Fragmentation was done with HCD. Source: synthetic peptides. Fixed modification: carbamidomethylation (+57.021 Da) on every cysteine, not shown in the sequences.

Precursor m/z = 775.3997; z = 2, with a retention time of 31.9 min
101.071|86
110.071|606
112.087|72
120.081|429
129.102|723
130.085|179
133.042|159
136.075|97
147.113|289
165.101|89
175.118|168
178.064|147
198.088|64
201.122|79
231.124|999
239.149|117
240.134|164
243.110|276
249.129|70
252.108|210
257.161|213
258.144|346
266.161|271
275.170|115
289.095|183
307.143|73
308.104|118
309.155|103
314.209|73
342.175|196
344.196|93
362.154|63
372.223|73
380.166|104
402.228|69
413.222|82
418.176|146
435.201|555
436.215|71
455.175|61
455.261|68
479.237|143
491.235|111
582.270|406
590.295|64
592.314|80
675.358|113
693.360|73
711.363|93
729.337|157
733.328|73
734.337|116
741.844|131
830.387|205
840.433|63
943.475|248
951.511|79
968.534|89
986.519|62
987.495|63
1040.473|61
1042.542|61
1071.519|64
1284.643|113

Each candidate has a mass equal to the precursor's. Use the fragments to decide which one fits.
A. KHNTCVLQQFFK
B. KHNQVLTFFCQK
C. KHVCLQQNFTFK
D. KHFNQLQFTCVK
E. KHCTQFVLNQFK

B

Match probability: 0.99
Ions assigned: 101.071 -> immonium Q; 110.071 -> immonium H; 120.081 -> immonium F; 129.102 -> y1-H2O; 130.085 -> y1-NH3; 133.042 -> immonium C(cam); 147.113 -> y1; 243.110 -> internal NQ; 252.108 -> internal HN; 257.161 -> y2-H2O; 258.144 -> y2-NH3; 266.161 -> b2; 275.170 -> y2; 289.095 -> internal CQ; 308.104 -> internal FC; 314.209 -> internal VLT; 342.175 -> internal NQV; 380.166 -> internal HNQ; 402.228 -> b7-H2O 2+; 418.176 -> y3-NH3; 435.201 -> y3; 455.175 -> internal FFC; 455.261 -> internal NQVL; 479.237 -> internal HNQV; 491.235 -> b4-NH3; 582.270 -> y4; 590.295 -> b5-NH3; 711.363 -> y11 2+; 729.337 -> y5; 830.387 -> y6; 943.475 -> y7; 951.511 -> b8-NH3; 968.534 -> b8; 1042.542 -> y8; 1284.643 -> y10